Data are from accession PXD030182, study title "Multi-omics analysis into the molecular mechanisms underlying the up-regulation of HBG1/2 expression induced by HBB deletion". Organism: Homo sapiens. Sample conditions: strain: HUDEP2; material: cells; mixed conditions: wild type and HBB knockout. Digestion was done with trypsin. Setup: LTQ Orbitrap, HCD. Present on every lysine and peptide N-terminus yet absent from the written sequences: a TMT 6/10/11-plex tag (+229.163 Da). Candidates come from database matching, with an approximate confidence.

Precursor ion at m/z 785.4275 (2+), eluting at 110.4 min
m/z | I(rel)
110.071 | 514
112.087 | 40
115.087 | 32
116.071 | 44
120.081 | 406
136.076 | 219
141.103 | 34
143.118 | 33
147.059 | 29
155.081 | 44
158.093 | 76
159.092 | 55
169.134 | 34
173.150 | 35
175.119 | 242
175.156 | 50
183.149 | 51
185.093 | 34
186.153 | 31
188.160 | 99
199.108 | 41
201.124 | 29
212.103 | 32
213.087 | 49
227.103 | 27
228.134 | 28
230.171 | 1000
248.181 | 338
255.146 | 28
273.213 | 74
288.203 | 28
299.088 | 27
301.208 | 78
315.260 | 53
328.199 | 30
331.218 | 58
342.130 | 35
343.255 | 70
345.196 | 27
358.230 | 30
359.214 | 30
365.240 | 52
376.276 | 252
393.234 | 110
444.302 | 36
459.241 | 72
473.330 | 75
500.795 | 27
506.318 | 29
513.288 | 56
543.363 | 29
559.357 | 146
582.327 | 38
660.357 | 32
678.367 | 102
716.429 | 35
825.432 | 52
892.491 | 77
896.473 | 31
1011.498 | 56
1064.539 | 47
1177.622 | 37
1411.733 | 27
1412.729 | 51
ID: YLGDFADTLGLR [99%]
Formula: C69[13C]4H113N16[15N]O21
Calculated monoisotopic mass: 1568.8401 Da
Mass error: +0.2 ppm
Matched intensity: 49%
Bonds covered: 8 of 11
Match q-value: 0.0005
Source protein: FAD-dependent oxidoreductase domain-containing protein 2 (FOXRED2, Q8IWF2)
Protein's organism: Homo sapiens
Precursor neutral mass: 1568.840 Da
Fragment annotation: R-NH3 immonium at 112.087 | F immonium at 120.081 | Y immonium at 136.076 | y(1)-NH3 at 158.093 | y(1) at 175.119 | tag ion at 230.171 | y(2) at 288.203 | y(3)-NH3 at 328.199 | a(1) at 365.240 | b(1) at 393.234 | b(2) at 506.318 | y(5) at 559.357 | b(4)-H2O at 660.357 | b(4) at 678.367 | b(5) at 825.432 | y(8) at 892.491 | b(6) at 896.473 | b(7) at 1011.498 | y(10) at 1064.539 | y(11) at 1177.622